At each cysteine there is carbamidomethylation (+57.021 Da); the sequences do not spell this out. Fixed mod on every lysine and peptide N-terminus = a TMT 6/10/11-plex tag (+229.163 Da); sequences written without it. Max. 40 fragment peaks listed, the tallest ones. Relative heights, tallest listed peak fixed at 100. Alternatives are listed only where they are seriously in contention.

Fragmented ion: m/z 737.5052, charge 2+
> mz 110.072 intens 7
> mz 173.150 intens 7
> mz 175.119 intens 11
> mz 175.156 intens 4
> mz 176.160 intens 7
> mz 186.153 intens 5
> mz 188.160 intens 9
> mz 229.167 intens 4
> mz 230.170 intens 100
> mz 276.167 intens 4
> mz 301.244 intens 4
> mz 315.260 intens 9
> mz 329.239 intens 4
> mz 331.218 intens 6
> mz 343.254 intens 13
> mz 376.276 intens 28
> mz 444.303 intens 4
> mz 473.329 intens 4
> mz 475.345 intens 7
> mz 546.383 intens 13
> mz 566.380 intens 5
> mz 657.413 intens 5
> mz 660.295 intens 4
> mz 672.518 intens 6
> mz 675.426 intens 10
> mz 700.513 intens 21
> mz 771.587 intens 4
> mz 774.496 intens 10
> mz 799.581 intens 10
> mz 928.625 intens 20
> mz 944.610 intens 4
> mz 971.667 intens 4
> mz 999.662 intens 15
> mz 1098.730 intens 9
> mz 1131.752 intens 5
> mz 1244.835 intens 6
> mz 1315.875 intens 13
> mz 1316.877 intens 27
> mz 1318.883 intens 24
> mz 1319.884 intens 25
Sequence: LKVEAVK
ID confidence: 99%
PTMs: only the fixed ones | Theoretical neutral mass: 1472.9899 Da | Bond coverage: 6 of 6 | Protein match: Titin (Ttn, A2ASS6) | Protein positions: 2708-2714 | Residues whose order the peaks leave open: none
Assignments: 230.170 [whole tag], 315.260 [a1], 343.254 [b1], 376.276 [y1], 475.345 [y2], 546.383 [y3], 566.380 [y6²⁺], 657.413 [y4-H2O], 672.518 [a2], 675.426 [y4], 700.513 [b2], 771.587 [a3], 774.496 [y5], 799.581 [b3], 928.625 [b4], 971.667 [a5], 999.662 [b5], 1098.730 [b6], 1131.752 [y6]

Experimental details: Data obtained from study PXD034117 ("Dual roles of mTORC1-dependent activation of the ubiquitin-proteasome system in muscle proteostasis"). Sample from Mus musculus. The sample: material: skeletal muscle. Digest: trypsin. Acquisition was done on Q Exactive HF.